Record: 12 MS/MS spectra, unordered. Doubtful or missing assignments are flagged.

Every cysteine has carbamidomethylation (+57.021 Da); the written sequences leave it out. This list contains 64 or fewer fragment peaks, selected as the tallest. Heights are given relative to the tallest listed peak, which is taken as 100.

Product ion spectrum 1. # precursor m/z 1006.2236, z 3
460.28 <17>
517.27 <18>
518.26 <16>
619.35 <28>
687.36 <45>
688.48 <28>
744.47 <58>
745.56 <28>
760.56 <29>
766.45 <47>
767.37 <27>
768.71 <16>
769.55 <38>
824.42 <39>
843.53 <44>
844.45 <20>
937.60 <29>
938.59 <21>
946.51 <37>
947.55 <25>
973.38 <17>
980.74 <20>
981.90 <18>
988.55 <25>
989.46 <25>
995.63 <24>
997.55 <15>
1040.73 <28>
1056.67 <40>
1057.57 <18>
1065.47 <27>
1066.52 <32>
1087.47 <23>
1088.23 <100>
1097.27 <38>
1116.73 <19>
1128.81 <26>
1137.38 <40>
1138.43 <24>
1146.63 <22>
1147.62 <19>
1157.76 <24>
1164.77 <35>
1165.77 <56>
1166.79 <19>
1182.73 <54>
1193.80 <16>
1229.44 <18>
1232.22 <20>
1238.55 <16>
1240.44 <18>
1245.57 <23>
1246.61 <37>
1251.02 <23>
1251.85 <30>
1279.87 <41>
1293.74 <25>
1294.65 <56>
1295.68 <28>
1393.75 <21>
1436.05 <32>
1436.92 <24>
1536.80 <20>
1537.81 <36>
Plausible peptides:
  AIEQLVGLLNDQPEEVLVNVVGGLGELAK	0.90
Ion assignments: 460.28 = y4, 517.27 = y5, 687.36 = y7, 744.47 = y8, 843.53 = y9, 1056.67 = y11, 1040.73 = y20 2+, 1097.27 = y21 2+, 824.42 = b8, 937.60 = b9, 1294.65 = b12, 1137.38 = b21 2+, 1165.77 = b22 2+, 1251.02 = b24 2+, 1436.05 = b28 2+, 745.56 = y8 13C, 844.45 = y9 13C, 938.59 = b9 13C, 1057.57 = y11 13C, 1295.68 = b12 13C

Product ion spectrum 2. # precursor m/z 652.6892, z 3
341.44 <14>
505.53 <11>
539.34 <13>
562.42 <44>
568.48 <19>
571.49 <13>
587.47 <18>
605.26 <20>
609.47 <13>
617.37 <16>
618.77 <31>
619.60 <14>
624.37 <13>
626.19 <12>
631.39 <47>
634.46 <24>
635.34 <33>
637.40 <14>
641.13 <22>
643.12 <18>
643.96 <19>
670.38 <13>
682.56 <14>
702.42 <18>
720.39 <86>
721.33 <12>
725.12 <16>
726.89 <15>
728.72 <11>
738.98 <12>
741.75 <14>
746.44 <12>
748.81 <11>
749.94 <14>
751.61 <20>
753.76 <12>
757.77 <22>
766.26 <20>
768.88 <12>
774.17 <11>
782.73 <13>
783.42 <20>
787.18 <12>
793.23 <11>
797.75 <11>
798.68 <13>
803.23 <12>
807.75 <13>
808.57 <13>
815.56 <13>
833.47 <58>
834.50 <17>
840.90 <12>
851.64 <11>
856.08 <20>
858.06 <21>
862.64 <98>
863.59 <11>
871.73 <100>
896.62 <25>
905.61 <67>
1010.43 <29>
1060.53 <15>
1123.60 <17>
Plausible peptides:
  DVGGLEVLINLLDTEEVK	0.99
Ion assignments: 605.26 = y5, 720.39 = y6, 833.47 = y7, 1060.53 = y9, 587.47 = y10 2+, 643.96 = y11 2+, 871.73 = y16 2+, 670.38 = b7, 783.42 = b8, 1010.43 = b10, 1123.60 = b11, 562.42 = b11 2+, 618.77 = b12 2+, 726.89 = b14 2+, 856.08 = b16 2+, 905.61 = b17 2+, 862.64 = y16-H2O 2+, 896.62 = b9 or b17-H2O 2+, 721.33 = y6 13C, 834.50 = y7 13C

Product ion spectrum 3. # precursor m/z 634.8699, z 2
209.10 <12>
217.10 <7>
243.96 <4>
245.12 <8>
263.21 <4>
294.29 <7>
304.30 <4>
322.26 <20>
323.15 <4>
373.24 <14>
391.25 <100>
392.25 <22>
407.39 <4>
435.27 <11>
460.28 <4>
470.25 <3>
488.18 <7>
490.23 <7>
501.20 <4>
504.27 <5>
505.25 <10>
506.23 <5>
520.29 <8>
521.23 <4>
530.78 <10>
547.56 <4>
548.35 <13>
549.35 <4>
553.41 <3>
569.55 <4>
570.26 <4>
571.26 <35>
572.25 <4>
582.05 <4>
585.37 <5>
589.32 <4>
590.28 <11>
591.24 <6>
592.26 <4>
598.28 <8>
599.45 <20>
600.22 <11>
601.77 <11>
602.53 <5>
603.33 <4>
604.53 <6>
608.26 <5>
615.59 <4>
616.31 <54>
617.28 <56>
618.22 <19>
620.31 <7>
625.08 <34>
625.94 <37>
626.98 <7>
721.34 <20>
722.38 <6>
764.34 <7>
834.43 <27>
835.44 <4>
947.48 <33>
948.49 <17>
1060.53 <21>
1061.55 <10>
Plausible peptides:
  AHIILTDTTKR	0.99
Ion assignments: 505.25 = y4, 620.31 = y5, 721.34 = y6, 834.43 = y7, 947.48 = y8, 1060.53 = y9, 530.78 = y9 2+, 599.45 = y10 2+, 209.10 = b2, 322.26 = b3, 435.27 = b4, 548.35 = b5, 764.34 = b7, 488.18 = y4-NH3, 590.28 = y10-H2O 2+, 294.29 = a3, 520.29 = a5, 625.94 = p-H2O 2+, 549.35 = b5 13C, 722.38 = y6 13C, 835.44 = y7 13C, 1061.55 = y9 13C

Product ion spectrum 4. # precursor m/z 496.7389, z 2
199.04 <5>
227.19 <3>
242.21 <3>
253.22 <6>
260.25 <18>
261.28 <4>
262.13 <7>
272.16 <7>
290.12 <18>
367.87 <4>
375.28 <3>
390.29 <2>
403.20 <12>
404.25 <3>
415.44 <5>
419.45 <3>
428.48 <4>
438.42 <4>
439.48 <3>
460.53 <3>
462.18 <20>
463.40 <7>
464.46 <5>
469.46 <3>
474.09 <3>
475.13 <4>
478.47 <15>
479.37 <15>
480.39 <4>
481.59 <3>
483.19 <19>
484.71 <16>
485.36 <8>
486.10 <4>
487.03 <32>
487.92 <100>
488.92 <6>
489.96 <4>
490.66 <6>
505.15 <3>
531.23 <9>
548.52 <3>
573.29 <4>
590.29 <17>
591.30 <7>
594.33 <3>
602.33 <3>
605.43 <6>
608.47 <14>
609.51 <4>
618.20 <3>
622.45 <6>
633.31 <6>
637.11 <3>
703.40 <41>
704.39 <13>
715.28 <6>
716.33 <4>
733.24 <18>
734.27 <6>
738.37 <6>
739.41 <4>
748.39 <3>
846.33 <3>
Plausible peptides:
  CELQSDLK	0.99
Ion assignments: 260.25 = y2, 462.18 = y4, 590.29 = y5, 703.40 = y6, 290.12 = b2, 403.20 = b3, 531.23 = b4, 618.20 = b5, 733.24 = b6, 846.33 = b7, 242.21 = y2-H2O, 573.29 = y5-NH3, 272.16 = b2-H2O, 715.28 = b6-H2O, 262.13 = a2, 487.92 = p-H2O 2+, 404.25 = b3 13C, 591.30 = y5 13C, 704.39 = y6 13C, 734.27 = b6 13C

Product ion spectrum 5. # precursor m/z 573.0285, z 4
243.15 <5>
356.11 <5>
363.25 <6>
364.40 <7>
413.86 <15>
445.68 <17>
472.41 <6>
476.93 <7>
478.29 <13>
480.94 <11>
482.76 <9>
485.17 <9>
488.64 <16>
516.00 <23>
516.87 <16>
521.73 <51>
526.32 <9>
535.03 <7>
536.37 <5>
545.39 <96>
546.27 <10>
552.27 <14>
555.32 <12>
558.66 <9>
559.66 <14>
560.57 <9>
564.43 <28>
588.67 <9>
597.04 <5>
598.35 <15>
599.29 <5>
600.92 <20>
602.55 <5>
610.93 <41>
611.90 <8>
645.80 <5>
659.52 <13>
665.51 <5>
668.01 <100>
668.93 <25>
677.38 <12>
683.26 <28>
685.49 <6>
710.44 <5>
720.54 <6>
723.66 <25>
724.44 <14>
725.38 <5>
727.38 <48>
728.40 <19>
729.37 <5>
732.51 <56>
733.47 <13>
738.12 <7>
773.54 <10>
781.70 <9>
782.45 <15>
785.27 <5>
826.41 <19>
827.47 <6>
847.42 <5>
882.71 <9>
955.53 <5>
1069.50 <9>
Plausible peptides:
  NQLELEVENMGAHLNAYTSR	0.99
Ion assignments: 363.25 = y3, 526.32 = y4, 545.39 = y10 2+, 610.93 = y11 2+, 668.01 = y12 2+, 445.68 = y12 3+, 732.51 = y13 2+, 521.73 = y14 3+, 683.26 = y18 3+, 243.15 = b2, 356.11 = b3, 485.17 = b4, 598.35 = b5, 727.38 = b6, 826.41 = b7, 955.53 = b8, 1069.50 = b9, 600.92 = b10 2+, 882.71 = b16 2+, 536.37 = y10-H2O 2+, 710.44 = b6-NH3, 599.29 = b5 13C, 728.40 = b6 13C, 827.47 = b7 13C

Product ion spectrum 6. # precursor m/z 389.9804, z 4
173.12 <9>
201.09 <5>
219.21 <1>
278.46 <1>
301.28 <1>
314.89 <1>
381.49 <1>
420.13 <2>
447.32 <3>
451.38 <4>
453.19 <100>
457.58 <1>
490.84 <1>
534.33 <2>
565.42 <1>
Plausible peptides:
  SIVKEVLDKQIER	0.90
Ion assignments: 451.38 = y7 2+, 453.19 = y11 3+, 201.09 = b2, 173.12 = a2

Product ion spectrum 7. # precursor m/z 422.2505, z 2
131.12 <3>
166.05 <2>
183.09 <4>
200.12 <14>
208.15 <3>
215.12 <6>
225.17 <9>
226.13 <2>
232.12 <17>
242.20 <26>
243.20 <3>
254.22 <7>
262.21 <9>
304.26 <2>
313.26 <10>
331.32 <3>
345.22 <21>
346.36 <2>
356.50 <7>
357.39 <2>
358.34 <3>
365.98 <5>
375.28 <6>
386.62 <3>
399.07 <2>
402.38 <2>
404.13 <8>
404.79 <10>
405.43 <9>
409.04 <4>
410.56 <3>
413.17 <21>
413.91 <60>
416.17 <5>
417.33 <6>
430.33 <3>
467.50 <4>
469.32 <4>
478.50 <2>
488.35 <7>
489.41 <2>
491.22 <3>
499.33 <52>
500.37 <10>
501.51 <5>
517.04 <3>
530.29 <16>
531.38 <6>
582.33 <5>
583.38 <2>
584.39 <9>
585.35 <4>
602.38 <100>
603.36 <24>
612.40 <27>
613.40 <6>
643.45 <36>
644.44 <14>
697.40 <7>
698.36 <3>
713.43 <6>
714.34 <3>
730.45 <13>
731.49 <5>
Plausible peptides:
  LQNLLDK	0.50
  IQNLIDK	0.50
Ion assignments under the best match: 262.21 = y2, 375.28 = y3, 488.35 = y4, 602.38 = y5, 730.45 = y6, 242.20 = b2, 469.32 = b4, 582.33 = b5, 697.40 = b6, 584.39 = y5-H2O, 713.43 = y6-NH3, 225.17 = b2-NH3, 413.17 = p-H2O 2+, 489.41 = y4 13C, 583.38 = b5 13C, 603.36 = y5 13C, 698.36 = b6 13C, 714.34 = y6-NH3 13C, 731.49 = y6 13C

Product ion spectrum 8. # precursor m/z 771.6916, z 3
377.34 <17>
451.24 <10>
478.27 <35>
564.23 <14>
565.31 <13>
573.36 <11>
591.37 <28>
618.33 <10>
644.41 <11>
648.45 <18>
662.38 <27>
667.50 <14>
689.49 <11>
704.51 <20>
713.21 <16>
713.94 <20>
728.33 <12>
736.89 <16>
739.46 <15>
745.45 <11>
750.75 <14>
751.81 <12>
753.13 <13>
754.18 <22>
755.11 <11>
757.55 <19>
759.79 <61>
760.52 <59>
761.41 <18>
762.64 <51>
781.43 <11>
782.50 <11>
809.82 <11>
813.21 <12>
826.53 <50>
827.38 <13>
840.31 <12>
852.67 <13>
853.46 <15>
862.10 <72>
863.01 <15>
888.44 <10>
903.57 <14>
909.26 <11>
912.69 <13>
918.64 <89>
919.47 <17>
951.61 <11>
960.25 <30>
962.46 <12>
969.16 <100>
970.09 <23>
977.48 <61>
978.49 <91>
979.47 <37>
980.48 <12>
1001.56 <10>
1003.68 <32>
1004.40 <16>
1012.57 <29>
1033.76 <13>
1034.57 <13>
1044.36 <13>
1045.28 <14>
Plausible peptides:
  NLSMKDDDETEM[Oxidation]IIALTSDR	0.90
Ion assignments: 377.34 = y3, 478.27 = y4, 591.37 = y5, 662.38 = y6, 888.44 = y8, 813.21 = y14 2+, 826.53 = b14 2+, 862.10 = b15 2+, 918.64 = b16 2+, 969.16 = b17 2+, 1012.57 = b18 2+, 573.36 = y5-H2O, 644.41 = y6-H2O, 1003.68 = b18-H2O 2+

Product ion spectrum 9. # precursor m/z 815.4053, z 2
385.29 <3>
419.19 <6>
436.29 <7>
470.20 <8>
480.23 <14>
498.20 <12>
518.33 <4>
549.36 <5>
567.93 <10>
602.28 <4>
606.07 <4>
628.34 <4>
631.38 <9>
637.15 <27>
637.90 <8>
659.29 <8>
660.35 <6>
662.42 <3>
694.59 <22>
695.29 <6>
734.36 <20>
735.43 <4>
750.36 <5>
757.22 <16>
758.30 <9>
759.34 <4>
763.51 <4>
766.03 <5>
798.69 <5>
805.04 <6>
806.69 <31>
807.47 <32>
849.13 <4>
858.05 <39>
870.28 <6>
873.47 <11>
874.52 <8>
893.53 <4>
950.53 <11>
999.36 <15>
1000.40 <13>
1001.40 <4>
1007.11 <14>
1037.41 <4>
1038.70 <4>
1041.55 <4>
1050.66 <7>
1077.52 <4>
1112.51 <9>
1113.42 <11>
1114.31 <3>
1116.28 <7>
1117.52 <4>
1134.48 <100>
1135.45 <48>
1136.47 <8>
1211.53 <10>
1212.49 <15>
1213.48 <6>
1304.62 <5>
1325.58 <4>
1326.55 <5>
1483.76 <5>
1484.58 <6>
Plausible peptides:
  [Acetyl]-AEDRQDLELVNSAK	0.99
Ion assignments: 419.19 = y4, 518.33 = y5, 631.38 = y6, 873.47 = y8, 637.15 = y11 2+, 694.59 = y12 2+, 757.22 = b6, 870.28 = b7, 999.36 = b8, 1112.51 = b9, 1211.53 = b10, 1325.58 = b11, 1483.76 = b13, 806.69 = p-H2O 2+, 758.30 = b6 13C, 1484.58 = b13 13C

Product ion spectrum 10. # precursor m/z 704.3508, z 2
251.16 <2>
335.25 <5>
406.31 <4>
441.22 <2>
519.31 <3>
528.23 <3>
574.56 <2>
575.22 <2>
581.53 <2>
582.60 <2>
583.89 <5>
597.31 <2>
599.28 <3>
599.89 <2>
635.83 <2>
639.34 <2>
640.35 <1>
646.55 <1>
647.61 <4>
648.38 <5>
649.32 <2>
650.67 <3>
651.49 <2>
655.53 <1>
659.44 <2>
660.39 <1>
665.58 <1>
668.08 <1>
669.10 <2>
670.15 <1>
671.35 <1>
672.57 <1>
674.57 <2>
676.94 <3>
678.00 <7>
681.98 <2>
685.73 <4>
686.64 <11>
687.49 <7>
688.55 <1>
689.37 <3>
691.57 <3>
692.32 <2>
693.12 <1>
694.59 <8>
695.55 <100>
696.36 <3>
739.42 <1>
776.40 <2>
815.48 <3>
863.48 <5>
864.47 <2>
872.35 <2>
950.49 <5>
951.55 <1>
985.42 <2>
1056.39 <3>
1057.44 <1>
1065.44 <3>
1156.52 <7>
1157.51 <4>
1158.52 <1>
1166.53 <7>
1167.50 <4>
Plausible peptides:
  QITDSSQELASTK	0.99
Ion assignments: 335.25 = y3, 406.31 = y4, 519.31 = y5, 648.38 = y6, 776.40 = y7, 863.48 = y8, 950.49 = y9, 1065.44 = y10, 1166.53 = y11, 583.89 = y11 2+, 441.22 = b4-NH3, 528.23 = b5-NH3, 872.35 = b8-NH3, 985.42 = b9-NH3, 695.55 = p-H2O 2+, 649.32 = y6 13C, 864.47 = y8 13C, 951.55 = y9 13C, 1167.50 = y11 13C

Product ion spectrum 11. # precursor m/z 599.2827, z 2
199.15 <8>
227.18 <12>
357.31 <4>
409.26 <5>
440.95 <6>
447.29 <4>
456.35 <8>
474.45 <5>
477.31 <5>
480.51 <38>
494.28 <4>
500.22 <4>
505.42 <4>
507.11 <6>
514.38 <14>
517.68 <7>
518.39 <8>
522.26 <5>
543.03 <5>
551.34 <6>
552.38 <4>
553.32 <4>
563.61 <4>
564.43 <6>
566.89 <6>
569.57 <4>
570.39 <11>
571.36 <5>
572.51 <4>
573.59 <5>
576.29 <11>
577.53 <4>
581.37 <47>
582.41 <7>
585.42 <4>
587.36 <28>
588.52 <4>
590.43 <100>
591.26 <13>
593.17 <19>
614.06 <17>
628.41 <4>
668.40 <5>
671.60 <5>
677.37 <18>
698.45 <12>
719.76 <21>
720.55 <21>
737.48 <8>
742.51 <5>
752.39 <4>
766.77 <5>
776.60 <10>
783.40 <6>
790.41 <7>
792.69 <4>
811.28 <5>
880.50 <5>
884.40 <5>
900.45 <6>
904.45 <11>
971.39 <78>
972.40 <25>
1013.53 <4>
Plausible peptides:
  ILSTDDYADGK	0.99
Ion assignments: 553.32 = y5, 668.40 = y6, 783.40 = y7, 884.40 = y8, 971.39 = y9, 227.18 = b2, 790.41 = b7-H2O, 199.15 = a2, 590.43 = p-H2O 2+, 972.40 = y9 13C

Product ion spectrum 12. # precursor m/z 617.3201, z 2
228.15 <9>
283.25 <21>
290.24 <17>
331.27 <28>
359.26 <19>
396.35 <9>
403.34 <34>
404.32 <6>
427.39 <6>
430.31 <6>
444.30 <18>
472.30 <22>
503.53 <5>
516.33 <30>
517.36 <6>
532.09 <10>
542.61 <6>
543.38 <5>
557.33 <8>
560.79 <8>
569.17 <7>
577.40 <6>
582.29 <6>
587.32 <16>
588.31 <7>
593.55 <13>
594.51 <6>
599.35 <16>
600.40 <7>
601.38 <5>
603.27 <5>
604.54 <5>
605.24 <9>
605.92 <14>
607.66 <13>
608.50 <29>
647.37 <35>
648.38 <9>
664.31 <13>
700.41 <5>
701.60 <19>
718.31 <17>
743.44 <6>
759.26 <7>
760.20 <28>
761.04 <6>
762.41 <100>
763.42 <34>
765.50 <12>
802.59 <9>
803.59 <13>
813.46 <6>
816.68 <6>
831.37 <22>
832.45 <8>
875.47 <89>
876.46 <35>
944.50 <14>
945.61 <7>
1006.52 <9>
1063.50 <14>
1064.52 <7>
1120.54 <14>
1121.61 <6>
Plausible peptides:
  LGGMLDMLIDR	0.99
Ion assignments: 290.24 = y2, 403.34 = y3, 516.33 = y4, 647.37 = y5, 762.41 = y6, 875.47 = y7, 1006.52 = y8, 1063.50 = y9, 1120.54 = y10, 560.79 = y10 2+, 228.15 = b3, 359.26 = b4, 472.30 = b5, 587.32 = b6, 718.31 = b7, 831.37 = b8, 944.50 = b9, 700.41 = b7-H2O, 813.46 = b8-H2O, 331.27 = a4, 444.30 = a5, 608.50 = p-H2O 2+, 404.32 = y3 13C, 517.36 = y4 13C, 588.31 = b6 13C, 648.38 = y5 13C, 763.42 = y6 13C, 832.45 = b8 13C, 876.46 = y7 13C, 945.61 = b9 13C, 1064.52 = y9 13C, 1121.61 = y10 13C

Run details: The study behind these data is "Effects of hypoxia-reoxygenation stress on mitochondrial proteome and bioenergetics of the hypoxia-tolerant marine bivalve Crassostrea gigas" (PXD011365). The sample was prepared from Magallana gigas. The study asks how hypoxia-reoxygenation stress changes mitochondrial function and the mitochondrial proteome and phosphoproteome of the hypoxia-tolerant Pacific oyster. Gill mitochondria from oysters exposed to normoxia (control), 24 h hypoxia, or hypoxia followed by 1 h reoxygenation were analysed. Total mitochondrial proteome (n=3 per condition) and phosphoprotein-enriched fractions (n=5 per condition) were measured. For digestion, trypsin was used. MS2 resolution: low (0.5 m/z tolerance).